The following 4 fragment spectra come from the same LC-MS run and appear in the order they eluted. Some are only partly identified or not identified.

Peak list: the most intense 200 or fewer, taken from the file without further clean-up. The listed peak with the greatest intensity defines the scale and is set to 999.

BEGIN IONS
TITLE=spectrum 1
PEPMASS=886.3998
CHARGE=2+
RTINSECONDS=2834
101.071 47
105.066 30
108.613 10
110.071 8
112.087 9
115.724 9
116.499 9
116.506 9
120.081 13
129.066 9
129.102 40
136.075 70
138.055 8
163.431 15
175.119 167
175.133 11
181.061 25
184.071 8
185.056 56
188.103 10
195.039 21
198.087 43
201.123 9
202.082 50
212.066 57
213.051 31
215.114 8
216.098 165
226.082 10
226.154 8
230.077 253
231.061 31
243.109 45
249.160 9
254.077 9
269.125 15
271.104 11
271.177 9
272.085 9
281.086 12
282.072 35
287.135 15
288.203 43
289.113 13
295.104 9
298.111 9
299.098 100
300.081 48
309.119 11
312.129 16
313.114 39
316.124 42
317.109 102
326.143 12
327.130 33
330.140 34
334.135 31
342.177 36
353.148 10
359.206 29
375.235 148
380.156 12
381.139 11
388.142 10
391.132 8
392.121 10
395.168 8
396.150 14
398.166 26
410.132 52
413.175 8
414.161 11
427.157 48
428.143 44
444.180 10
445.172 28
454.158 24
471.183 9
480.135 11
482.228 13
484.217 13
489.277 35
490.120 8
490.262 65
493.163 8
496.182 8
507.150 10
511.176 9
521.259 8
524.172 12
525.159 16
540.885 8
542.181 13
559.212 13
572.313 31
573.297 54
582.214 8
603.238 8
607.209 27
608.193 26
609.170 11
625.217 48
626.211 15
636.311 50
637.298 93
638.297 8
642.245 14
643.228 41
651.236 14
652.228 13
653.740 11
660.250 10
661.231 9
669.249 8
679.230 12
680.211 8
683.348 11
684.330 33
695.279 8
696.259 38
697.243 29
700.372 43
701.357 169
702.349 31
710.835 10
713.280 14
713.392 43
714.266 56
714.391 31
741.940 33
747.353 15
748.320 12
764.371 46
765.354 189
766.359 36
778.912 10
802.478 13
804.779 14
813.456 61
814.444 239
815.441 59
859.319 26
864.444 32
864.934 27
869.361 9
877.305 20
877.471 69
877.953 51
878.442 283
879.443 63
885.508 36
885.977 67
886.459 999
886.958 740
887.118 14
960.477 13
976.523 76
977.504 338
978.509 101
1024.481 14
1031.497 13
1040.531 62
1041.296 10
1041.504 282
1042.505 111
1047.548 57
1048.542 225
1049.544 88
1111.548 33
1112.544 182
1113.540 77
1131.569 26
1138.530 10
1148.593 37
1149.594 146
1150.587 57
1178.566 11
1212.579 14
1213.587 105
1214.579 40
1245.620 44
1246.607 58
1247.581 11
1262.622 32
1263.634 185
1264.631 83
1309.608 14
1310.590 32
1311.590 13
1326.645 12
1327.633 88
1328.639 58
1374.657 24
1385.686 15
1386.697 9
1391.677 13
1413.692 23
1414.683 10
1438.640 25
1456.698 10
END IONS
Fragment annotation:
101.07  immonium Q
112.09  immonium R-17
136.08  immonium Y
175.12  y1
188.10  internal-SQ-28
198.09  internal-SQ-18
201.12  internal-SL
202.08  a2
212.07  b2-18
213.05  b2-17
215.11  internal-QN-28
216.10  internal-SQ
230.08  b2
243.11  internal-QN
269.13  internal-NTA-18
271.18  y2-17
287.14  internal-NTA
288.20  y2
289.11  a3
299.10  b3-18
300.08  b3-17
312.13  internal-NSQ-18
317.11  b3
330.14  internal-NSQ
375.24  y3
427.16  b4-18
428.14  b4-17
445.17  b4
490.26  y4
521.26  y8^2
542.18  b5-17
559.21  b5
573.30  y5-64
637.30  y5
638.30  y5 13C
642.25  b6-18
643.23  b6-17
701.36  y6-64
713.28  b7-18
714.27  b7-17
747.35  y6-18
765.35  y6
766.36  y6 13C
814.44  y7-64
815.44  y7-64 13C
878.44  y7
879.44  y7 13C
977.50  y8-64
978.51  y8-64 13C
1024.48  y8-17
1041.50  y8
1042.51  y8 13C
1048.54  y9-64
1049.54  y9-64 13C
1112.54  y9
1113.54  y9 13C
1149.59  y10-64
1213.59  y10
1263.63  y11-64
1264.63  y11-64 13C
1327.63  y11
1328.64  y11 13C
Best match: DNSQNTAYLQM(+15.99)N(+0.98)SLR (confidence 95%)
Explained intensity: 52%
Order taken from the database: D1-N2

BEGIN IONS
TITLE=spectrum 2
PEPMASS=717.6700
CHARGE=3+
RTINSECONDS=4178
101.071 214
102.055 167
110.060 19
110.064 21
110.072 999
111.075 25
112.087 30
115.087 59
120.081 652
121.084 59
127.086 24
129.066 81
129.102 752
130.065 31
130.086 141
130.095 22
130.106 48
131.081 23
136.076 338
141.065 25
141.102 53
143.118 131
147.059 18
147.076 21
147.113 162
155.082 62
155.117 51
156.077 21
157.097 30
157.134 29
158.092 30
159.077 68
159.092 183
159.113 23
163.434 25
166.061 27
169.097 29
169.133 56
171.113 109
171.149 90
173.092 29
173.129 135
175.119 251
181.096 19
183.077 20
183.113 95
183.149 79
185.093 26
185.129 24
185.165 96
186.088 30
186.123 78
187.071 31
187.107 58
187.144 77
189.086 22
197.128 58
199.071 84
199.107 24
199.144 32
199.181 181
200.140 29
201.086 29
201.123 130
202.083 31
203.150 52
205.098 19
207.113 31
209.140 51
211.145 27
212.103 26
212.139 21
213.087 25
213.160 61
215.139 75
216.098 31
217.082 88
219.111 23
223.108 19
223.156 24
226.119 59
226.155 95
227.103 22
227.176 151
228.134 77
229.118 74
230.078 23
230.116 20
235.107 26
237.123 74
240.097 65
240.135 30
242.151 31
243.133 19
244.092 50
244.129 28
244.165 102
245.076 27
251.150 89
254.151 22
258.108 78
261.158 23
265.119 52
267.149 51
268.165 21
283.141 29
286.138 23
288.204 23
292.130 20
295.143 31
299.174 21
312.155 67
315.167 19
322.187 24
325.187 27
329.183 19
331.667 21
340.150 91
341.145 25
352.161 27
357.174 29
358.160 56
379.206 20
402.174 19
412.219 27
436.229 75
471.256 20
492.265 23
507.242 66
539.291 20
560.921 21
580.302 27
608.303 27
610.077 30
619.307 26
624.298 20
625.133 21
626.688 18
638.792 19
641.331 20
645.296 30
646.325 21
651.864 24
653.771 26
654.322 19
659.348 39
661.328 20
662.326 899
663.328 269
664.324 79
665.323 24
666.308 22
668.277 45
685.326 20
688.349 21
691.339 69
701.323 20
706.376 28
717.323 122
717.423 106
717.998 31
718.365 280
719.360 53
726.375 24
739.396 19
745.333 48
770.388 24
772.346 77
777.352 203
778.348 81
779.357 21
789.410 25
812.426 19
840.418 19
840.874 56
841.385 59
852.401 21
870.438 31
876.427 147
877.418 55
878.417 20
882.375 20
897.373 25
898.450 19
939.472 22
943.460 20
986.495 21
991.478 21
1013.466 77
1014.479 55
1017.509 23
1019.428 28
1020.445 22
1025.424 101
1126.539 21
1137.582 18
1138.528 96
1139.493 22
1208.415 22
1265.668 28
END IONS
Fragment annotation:
101.07  immonium Q
102.06  immonium E
110.07  immonium H
111.08  immonium H 13C
112.09  immonium R-17
120.08  immonium F
121.08  immonium F 13C
158.09  y1-17
175.12  y1
185.09  internal-DP-28
189.09  internal-SE-28
199.07  internal-SE-18
199.11  internal-PE-28
201.12  a2
213.09  internal-DP
215.14  internal-EL-28
216.10  internal-DQ-28
217.08  internal-SE
223.16  internal-LH-28
227.10  internal-PE
229.12  b2
242.15  internal-QL
243.13  internal-EL
244.09  internal-DQ
251.15  internal-LH
283.14  y4^2
312.16  internal-VDP
322.19  y2
331.67  y5^2
340.15  b3-18
341.15  internal-PEN
352.16  internal-HVD
357.17  internal-DQL
358.16  b3
379.21  internal-QLH
436.23  y3
507.24  y8^2
608.30  b5
619.31  y10-17^2
645.30  y5-17
662.33  y5
663.33  y5 13C
685.33  y11^2
745.33  b12^2
772.35  y12^2
777.35  y6
840.87  y13^2
876.43  y7
897.37  b7
1013.47  y8
1025.42  b8
1126.54  y9
1138.53  b9
Best match: [+27.9949]-LSELHC[+71.0371]DQLHVDPENFR (confidence 25%); else LS[+27.9949]ELHC[+71.0371]DQLHVDPENFR (confidence 5%); else anything else (confidence 70%)
The peaks do not settle the modification site.

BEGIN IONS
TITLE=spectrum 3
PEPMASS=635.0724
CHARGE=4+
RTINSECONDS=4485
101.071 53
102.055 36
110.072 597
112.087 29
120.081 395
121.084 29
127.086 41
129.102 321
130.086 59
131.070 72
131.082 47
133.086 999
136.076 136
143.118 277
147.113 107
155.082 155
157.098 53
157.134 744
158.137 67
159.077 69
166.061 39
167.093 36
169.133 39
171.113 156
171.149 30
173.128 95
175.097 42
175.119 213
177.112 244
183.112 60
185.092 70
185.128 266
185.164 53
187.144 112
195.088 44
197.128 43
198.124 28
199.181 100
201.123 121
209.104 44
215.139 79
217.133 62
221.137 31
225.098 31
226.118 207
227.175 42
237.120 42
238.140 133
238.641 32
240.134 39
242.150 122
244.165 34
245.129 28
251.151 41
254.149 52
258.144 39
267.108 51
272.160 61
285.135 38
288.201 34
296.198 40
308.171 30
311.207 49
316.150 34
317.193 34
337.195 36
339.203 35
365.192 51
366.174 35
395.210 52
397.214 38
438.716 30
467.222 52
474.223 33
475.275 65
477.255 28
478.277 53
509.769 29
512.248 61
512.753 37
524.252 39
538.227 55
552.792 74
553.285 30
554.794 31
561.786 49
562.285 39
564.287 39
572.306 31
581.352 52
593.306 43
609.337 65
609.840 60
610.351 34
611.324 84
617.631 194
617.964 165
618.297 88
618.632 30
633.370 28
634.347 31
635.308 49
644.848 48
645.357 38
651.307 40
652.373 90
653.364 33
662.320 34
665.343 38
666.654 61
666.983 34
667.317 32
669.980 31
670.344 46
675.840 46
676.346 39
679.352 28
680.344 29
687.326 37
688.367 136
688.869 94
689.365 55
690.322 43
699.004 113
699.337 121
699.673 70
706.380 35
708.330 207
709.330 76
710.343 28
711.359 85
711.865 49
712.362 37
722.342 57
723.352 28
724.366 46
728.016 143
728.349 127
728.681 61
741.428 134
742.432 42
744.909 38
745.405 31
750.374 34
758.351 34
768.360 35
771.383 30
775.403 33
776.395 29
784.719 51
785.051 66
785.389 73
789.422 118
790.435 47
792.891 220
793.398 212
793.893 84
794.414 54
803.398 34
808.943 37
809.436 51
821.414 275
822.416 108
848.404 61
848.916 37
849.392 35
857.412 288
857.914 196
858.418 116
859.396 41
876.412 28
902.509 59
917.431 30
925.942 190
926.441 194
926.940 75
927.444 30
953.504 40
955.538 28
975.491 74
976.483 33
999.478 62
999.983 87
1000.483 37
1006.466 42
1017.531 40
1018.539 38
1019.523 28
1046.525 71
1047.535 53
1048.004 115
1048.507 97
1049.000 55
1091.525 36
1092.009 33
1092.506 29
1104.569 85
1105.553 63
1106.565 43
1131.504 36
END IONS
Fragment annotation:
102.06  immonium E
110.07  immonium H
112.09  immonium R-17
120.08  immonium F
121.08  immonium F 13C
130.09  y3^3
136.08  immonium Y
143.12  internal-LG-28
157.10  internal-SP-28
157.13  a2
158.14  a2 13C
171.11  internal-LG
173.13  internal-IS-28
175.12  y1
183.11  internal-IS-18
185.09  internal-SP
185.13  b2
201.12  internal-IS
217.13  internal-PF-28
238.14  y4^2
238.64  y4^2 13C
240.13  internal-GIS-18
242.15  b3
245.13  internal-PF
258.14  internal-GIS
267.11  internal-HE
285.14  internal-FH
438.72  y8^2
475.28  y4
512.25  y9^2
512.75  y9^2 13C
561.79  y10^2
562.29  y10^2 13C
611.32  y11^2
617.63  y16^3
617.96  y16^3 13C
618.30  y16^3 13C2
618.63  y16^3 13C3
666.65  y17^3
666.98  y17^3 13C
667.32  y17^3 13C2
675.84  y12^2
676.35  y12^2 13C
699.00  y18^3
699.34  y18^3 13C
699.67  y18^3 13C2
711.36  y13^2
711.87  y13^2 13C
712.36  y13^2 13C2
728.02  y19^3
728.35  y19^3 13C
728.68  y19^3 13C2
758.35  y7-17
784.72  y21^3
785.05  y21^3 13C
785.39  y21^3 13C2
792.89  y14^2
793.40  y14^2 13C
793.89  y14^2 13C2
848.40  y15-18^2
857.41  y15^2
857.91  y15^2 13C
858.42  y15^2 13C2
859.40  y8-17
917.43  y16-17^2
925.94  y16^2
926.44  y16^2 13C
926.94  y16^2 13C2
927.44  y16^2 13C3
999.48  y17^2
999.98  y17^2 13C
1000.48  y17^2 13C2
1006.47  y9-17
1048.00  y18^2
1048.51  y18^2 13C
1049.00  y18^2 13C2
1091.53  y19^2
Best match: ALGISPFHEYAEVVFTANDSGRR with an M+1 precursor (confidence 99%)
Explained intensity: 51%
Order taken from the database: A1-L2, T16-D19, G21-R22

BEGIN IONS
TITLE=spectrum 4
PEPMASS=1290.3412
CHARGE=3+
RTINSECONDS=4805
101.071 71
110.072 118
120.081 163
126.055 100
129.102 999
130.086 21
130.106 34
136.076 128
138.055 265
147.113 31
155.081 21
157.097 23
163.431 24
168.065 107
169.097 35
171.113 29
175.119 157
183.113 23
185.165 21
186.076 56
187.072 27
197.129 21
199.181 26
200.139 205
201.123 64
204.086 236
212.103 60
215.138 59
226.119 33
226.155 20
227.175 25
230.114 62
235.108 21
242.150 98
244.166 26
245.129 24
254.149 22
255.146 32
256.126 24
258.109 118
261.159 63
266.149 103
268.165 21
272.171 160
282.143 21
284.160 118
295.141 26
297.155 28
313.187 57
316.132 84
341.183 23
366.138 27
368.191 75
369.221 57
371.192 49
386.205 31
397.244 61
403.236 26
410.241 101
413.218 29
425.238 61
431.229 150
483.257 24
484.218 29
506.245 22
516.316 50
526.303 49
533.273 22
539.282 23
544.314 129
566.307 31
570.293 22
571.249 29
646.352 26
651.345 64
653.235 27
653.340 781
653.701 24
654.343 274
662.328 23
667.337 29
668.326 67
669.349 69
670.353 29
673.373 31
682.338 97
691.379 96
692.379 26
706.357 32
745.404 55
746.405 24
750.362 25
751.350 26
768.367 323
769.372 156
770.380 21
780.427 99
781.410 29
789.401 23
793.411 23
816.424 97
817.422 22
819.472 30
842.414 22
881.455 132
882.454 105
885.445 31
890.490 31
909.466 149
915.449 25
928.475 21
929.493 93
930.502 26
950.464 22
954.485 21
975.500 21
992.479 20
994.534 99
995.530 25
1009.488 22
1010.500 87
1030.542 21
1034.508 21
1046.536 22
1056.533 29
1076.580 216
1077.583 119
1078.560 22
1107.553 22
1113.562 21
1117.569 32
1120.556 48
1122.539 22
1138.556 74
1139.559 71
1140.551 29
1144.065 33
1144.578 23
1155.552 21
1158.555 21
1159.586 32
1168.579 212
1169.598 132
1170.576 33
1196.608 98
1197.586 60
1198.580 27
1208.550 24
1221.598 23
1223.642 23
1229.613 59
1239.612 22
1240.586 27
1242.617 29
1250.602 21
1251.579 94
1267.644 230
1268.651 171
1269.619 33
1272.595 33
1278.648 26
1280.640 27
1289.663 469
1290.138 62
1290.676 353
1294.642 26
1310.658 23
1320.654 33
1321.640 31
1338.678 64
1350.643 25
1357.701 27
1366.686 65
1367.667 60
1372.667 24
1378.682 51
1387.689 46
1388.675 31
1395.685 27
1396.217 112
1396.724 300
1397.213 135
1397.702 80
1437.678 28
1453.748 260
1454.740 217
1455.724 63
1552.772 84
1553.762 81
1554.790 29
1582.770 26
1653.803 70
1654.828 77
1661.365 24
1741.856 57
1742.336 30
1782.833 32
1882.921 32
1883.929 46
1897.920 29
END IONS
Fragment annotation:
101.07  immonium Q
120.08  immonium F
175.12  y1
187.07  b2
230.11  a3
255.15  y2-17
258.11  b3
266.15  internal-PSV-18
272.17  y2
282.14  internal-PPS
284.16  internal-PSV
313.19  internal-KPS
368.19  b4-18
371.19  internal-EQL
386.21  b4
410.24  internal-PPSK
431.23  internal-PSVF
483.26  b5
539.28  internal-PPSKE
544.31  internal-PSVFI
566.31  y4
570.29  b6
651.35  b7-18
653.34  y5
654.34  y5 13C
667.34  internal-PPSKEQ
669.35  b7
670.35  b7 13C
691.38  internal-PSVFIF
692.38  internal-PSVFIF 13C
750.36  y6-18
751.35  y6-17
768.37  y6
769.37  y6 13C
770.38  y6 13C2
816.42  b8
817.42  b8 13C
881.46  y7
882.45  y7 13C
994.53  y8
995.53  y8 13C
1076.58  b10
1077.58  b10 13C
1168.58  y9
1242.62  b23-17^2
1267.64  y10
1268.65  y10 13C
1289.66  precursor^3
1338.68  y23-18^2
1357.70  b13
1387.69  y24-17^2
1396.22  y24^2
1396.72  y24^2 13C
1453.75  y12
1454.74  y12 13C
Best match: ADAKPSVFIFPPSKEQLETQTVSVVC[+71.0371]LLN[+0.9840]SFFPR with an M+2 precursor (confidence 90%)

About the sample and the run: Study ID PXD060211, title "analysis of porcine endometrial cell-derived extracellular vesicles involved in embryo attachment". The sample was taken from Sus scrofa domesticus. Recorded for this sample: strain: primary endometrial cells; material: extracellular vesicles from cell culture medium; medium: DMEM without fetal bovine serum. Proteins were subjected to digestion with trypsin. Which instrument? Q Exactive.